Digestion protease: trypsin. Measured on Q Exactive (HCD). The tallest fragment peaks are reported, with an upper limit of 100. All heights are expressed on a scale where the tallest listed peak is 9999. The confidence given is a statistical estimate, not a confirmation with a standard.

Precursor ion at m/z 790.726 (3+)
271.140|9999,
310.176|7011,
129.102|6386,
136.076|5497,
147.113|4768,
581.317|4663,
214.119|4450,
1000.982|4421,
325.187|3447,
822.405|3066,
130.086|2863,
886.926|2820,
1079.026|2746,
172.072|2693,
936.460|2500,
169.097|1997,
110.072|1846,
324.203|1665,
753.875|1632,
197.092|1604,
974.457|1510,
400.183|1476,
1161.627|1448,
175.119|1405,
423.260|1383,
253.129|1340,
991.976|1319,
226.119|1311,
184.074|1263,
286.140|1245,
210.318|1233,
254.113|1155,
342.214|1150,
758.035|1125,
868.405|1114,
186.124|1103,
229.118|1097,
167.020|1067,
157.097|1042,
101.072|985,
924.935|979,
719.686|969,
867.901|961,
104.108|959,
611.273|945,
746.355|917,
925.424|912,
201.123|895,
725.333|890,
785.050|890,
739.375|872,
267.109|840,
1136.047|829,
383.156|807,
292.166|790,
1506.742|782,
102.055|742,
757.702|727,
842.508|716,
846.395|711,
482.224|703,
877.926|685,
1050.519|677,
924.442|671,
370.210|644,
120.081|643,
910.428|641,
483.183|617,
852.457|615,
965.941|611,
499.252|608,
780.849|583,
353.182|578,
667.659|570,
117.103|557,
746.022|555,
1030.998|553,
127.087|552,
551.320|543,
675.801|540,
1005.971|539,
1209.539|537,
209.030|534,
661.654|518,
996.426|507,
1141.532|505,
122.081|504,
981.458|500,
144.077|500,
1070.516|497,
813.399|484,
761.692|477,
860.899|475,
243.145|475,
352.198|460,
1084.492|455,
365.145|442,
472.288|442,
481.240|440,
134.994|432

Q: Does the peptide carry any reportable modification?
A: No, none.

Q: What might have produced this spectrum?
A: VNGVEVEHSEEPREEVQIYK
Confidence: 0.99
Alternative assignments: none

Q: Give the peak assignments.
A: 101.072 [imm Q], 102.055 [imm E], 110.072 [imm H], 129.102 [y1-H2O], 130.086 [y1-NH3], 136.076 [imm Y], 144.077 [internal NG-CO], 147.113 [y1], 157.097 [internal GV], 172.072 [internal NG], 186.124 [a2], 197.092 [b2-NH3], 201.123 [internal VE-CO], 214.119 [b2], 229.118 [internal VE], 243.145 [a3], 253.129 [b3-H2O], 254.113 [b3-NH3], 267.109 [internal EH], 271.140 [b3], 286.140 [internal GVE], 292.166 [y2-H2O], 310.176 [y2], 342.214 [a4], 352.198 [b4-H2O], 353.182 [b4-NH3], 370.210 [b4], 400.183 [internal NGVE], 423.260 [y3], 481.240 [b5-H2O], 482.224 [b5-NH3], 483.183 [internal EHSE], 499.252 [b5], 551.320 [y4], 581.317 [y9^2+], 719.686 [y18^3+], 739.375 [internal PREEVQ], 753.875 [y12^2+], 757.702 [y19^3+], 758.035 [y19^3+ iso1], 785.050 [prec-NH3^3+], 813.399 [y13-H2O^2+], 822.405 [y13^2+], 860.899 [b15^2+], 877.926 [y14-H2O^2+], 886.926 [y14^2+], 910.428 [b16^2+], 936.460 [y15^2+], 965.941 [b17-NH3^2+], 974.457 [b17^2+], 991.976 [y16-H2O^2+], 1000.982 [y16^2+], 1030.998 [b18^2+], 1050.519 [y17^2+], 1070.516 [y18-NH3^2+], 1079.026 [y18^2+], 1136.047 [y19^2+], 1161.627 [y9], 1209.539 [b11], 1506.742 [y12]